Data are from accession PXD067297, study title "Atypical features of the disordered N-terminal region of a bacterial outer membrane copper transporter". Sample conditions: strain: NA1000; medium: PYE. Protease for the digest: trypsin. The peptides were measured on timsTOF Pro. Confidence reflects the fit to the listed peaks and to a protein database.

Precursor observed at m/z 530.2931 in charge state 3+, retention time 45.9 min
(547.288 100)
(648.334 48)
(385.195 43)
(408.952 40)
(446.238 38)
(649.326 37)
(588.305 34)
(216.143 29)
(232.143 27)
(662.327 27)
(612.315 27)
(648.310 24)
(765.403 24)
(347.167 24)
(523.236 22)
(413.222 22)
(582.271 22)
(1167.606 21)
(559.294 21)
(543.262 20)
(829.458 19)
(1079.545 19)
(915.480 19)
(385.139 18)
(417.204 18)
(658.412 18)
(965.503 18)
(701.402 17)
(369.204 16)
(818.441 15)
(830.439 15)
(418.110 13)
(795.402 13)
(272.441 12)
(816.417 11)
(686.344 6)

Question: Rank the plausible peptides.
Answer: {"IVPLSNFGITTVDGR": "very high"}

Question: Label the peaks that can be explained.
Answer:
y2 232.143
y3 347.167
y4 446.238
y5 547.288
int(PLSNF) 559.294
y6 648.334
y8 818.441
y9 965.503
y10 1079.545

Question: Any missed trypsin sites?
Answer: No site was missed.